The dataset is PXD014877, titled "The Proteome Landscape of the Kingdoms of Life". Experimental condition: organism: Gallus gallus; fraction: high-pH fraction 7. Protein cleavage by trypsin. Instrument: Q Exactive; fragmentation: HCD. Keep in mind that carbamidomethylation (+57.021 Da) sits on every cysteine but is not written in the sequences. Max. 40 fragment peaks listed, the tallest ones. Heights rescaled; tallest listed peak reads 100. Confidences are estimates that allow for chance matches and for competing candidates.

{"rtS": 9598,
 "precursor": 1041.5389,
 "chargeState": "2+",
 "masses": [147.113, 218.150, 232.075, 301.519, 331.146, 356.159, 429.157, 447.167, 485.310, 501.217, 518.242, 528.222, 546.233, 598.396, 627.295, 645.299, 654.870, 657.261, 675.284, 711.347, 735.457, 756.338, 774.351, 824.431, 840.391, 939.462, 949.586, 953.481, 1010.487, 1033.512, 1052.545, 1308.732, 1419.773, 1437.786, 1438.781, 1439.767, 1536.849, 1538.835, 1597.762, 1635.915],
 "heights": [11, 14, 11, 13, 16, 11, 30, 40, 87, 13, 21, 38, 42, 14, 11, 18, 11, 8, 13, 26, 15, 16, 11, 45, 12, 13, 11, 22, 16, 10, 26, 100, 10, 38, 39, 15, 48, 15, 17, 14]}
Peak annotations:
* 147.113 = y1 +K
* 218.150 = y2 +A
* 485.310 = y5 +PAV
* 598.396 = y6 +I
* 735.457 = y7 +H
* 949.586 = y9 +TI
* 1308.732 = y12 +PFD
* 654.870 = y12++
* 1437.786 = y13 +E
* 1536.849 = y14 +V
* 1635.915 = y15 +V
* 447.167 = b5
* 546.233 = b6 +V
* 645.299 = b7 +V
* 774.351 = b8 +E
* 1597.762 = b15
* 1419.773 = y13-H2O
* 429.157 = b5-H2O
* 528.222 = b6-H2O
* 627.295 = b7-H2O
* 756.338 = b8-H2O
* 518.242 = a6
* 232.075 = CA internal
* 331.146 = CAV internal
* 711.347 = PFDTIH internal
* 1438.781 = y13 isotope
Sequence: GGTCAVVEPFDTIHIPAVAK
ID confidence: near certain
Molecular formula: C93H148N24O28S | Calculated mass: 2081.0616 Da | Matched intensity: 75% | Bond coverage: 10 of 19 | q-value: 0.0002 | From protein: tRNA (uracil(54)-C(5))-methyltransferase (TRMT2A, A0A8V0ZM48) | Measured neutral mass: 2081.063 Da | Stretches of unproven order: G1-A5, P9-D11, T12-I13, P16-V18